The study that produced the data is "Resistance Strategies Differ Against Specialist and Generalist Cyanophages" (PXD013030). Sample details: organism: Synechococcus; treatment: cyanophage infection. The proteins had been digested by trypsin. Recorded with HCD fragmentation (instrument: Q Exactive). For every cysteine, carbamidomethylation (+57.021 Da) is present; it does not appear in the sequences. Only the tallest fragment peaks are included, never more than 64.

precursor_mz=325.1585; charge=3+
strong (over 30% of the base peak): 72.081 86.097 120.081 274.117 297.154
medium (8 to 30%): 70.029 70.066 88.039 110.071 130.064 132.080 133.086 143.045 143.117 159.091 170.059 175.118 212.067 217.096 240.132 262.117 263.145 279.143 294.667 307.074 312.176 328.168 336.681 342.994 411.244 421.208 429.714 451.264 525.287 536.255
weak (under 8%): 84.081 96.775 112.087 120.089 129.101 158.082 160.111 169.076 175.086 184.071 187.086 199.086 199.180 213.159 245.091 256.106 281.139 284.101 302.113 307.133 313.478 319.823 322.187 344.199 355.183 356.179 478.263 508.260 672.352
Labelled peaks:
imm. F 120.081
a_2 274.117
imm. V 72.081
a_1 88.039
y_5 2+ 336.681
y_4 525.287
y_1 175.118
y_2 312.176
y_3 411.244
imm. H 110.071
internal FN 262.117
imm. W 159.091
y_6 2+ 429.714
y_4 2+ 263.145
y_6-NH3 2+ 421.208
y_5-NH3 2+ 328.168
b_2-H2O 284.101
y_5 672.352
y_4-NH3 508.260
imm. R-NH3 112.087
b_2 302.113
Peptide matches:
1) DWFNVHR, 0.99
Theoretical neutral mass: 972.4566 Da
Error: -3.0 ppm
Explained intensity: 49%
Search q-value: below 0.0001
Neutral mass: 972.454 Da
Residues whose order the peaks leave open: none